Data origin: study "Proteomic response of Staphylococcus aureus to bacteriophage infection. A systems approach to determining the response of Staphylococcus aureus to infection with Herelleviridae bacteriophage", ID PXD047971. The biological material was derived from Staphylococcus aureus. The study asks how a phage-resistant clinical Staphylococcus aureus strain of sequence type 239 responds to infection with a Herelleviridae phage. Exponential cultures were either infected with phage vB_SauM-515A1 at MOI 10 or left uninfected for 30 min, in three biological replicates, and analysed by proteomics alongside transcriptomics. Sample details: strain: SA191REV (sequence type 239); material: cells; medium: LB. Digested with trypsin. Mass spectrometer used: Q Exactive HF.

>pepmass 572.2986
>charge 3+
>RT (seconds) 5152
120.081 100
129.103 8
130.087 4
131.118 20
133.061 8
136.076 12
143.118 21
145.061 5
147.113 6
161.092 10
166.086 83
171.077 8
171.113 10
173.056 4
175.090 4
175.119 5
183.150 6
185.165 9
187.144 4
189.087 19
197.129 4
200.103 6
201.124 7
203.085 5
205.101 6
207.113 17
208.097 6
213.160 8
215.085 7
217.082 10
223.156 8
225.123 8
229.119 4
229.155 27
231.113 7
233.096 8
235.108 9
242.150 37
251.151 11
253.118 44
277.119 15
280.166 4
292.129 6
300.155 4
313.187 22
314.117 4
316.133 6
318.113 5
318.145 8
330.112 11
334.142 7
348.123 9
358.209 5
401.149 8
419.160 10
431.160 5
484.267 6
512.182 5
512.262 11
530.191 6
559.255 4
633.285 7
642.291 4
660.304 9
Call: QLVVEAIESINNEEK
Assignment confidence: tentative
Precursor neutral mass: 1713.874 Da
Explained peaks: 242.150 b_2, 225.123 b_2-NH3, 129.103 y_1-H2O, 633.285 y_5, 147.113 y_1, 130.087 y_1-NH3